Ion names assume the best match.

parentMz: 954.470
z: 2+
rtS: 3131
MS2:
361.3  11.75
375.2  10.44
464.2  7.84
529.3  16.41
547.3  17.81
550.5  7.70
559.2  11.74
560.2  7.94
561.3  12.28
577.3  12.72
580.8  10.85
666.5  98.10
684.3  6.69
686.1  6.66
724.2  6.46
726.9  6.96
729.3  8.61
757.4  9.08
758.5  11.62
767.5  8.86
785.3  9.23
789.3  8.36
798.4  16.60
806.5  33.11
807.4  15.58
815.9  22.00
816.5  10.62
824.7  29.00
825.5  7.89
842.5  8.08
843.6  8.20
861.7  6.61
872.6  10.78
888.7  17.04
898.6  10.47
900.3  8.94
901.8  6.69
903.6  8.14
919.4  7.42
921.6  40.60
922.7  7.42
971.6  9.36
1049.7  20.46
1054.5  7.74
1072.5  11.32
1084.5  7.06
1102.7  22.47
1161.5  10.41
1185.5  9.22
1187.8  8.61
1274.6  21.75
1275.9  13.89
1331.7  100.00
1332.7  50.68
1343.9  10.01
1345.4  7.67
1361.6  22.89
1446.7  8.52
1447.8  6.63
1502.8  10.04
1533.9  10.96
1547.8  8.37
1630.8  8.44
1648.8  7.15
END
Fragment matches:
m/z 361.3: y3 +TIK
m/z 547.3: y4 +W
m/z 806.5: y6 +C(cam)V
m/z 921.6: y7 +D
m/z 1049.7: y8 +K
m/z 1274.6: y10 +PQ
m/z 1331.7: y11 +G
m/z 666.5: y11^2
m/z 1446.7: y12 +D
m/z 724.2: y12^2
m/z 1533.9: y13 +S
m/z 767.5: y13^2
m/z 824.7: y14^2 +N
m/z 375.2: b3 +IFN
m/z 577.3: b5 +SD
m/z 1102.7: b10
m/z 1361.6: b12 +C(cam)V
m/z 1547.8: b13 +W
m/z 1648.8: b14 +T
m/z 903.6: y7-H2O
m/z 559.2: b5-H2O
m/z 842.5: b8-NH3
m/z 1084.5: b10-H2O
m/z 1630.8: b14-H2O or y14-NH3
m/z 807.4: y6 isotope
m/z 922.7: y7 isotope
m/z 1332.7: y11 isotope
m/z 1447.8: y12 isotope
Sequence: IFNSDGPQKDC(cam)VWTIK (confident)
PTMs: carbamidomethylation on C11
Share of listed intensity explained: 63%
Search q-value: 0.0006
Precursor neutral mass: 1906.925 Da
Order not shown by the fragments: I1-F2, P7-Q8, C11-V12, I15-K16

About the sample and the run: Species sampled: Sus scrofa domesticus. Enzyme: trypsin. Mass spectrometer LTQ Orbitrap Velos, fragmentation CID. Fragment m/z values are accurate only to about 0.5.